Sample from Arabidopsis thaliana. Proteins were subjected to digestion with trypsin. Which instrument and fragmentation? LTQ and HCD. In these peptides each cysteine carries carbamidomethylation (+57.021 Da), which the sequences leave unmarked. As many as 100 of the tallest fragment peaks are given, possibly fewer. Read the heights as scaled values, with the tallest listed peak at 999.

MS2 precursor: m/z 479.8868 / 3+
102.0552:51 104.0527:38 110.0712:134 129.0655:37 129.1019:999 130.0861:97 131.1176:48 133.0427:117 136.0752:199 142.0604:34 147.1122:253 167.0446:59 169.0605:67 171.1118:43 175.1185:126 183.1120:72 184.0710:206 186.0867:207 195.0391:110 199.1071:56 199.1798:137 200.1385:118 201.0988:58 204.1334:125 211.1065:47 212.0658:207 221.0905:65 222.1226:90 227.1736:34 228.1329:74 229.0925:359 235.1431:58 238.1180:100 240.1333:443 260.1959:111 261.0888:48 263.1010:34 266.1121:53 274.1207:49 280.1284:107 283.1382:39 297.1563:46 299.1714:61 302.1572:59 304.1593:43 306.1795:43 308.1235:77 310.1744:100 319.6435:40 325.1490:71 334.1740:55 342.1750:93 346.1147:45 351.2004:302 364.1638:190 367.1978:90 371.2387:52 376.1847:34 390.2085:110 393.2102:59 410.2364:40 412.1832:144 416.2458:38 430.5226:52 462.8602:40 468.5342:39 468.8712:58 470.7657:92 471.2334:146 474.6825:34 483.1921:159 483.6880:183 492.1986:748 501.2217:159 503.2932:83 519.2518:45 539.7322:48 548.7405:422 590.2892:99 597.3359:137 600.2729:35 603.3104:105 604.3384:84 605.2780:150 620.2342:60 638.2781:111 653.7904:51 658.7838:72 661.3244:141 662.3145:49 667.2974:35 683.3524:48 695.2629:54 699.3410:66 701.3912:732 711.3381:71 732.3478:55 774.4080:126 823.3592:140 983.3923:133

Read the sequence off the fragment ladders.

The neutral mass of the precursor (m/z 479.8868, 3+) is 1436.639 Da.

Here is the y series, read from the C-terminus and starting from water plus a proton (19.018):
y1 147.1122: +128.0944 = K
y2 204.1334: +57.0212 = G
y3 364.1638: +160.0304 = C(+57.02)
y4 501.2217: +137.0579 = H
y5 638.2781: +137.0564 = H
y7 823.3592: +185.0811 = maybe A + N, or G + Q; order not shown
y8 983.3923: +160.0331 = C(+57.02)
MH+ - last y ion: 454.25 = an unresolved gap

With a proton (1.007) as the starting point, the b ladder from the N-terminus reads:
b2 229.0925: +228.0852 = maybe M + P, or N + N; order not shown
b3 342.1750: +113.0825 = L/I

Across the two ladders, b 342.1750 to the complement of y 983.3923: 113.09 = L/I

So far the sequence reads <228.0852>LLC<185.0811>HHCGK, with masses in place of the unread parts. Leu and Ile weigh the same, so both are written L.

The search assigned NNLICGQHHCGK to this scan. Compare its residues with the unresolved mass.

- NN: calculated 228.086, observed 228.0852
- GQ: calculated 185.080, observed 185.0811
Whole peptide: calculated 1436.640 Da, measured 1436.639.

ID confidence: high
Fragment matches: y1 +K at 147.1122 | y2 +G at 204.1334 | y3 +C at 364.1638 | y4 +H at 501.2217 | y5 +H at 638.2781 | y5^2+ at 319.6435 | y7 +GQ at 823.3592 | y7^2+ at 412.1832 | y8 +C at 983.3923 | y8^2+ at 492.1986 | y9^2+ +I at 548.7405 | y10^2+ +L at 605.2780 | b2 +NN at 229.0925 | b3 +L at 342.1750 | y1-H2O at 129.1019 | y1-NH3 at 130.0861 | y8-NH3^2+ at 483.6880 | y11-NH3^2+ at 653.7904 | b2-NH3 at 212.0658 | b3-NH3 at 325.1490 | a2 at 201.0988 | internal-CGQ at 346.1147 | Imm-H at 110.0712 | Imm-C(cam) at 133.0427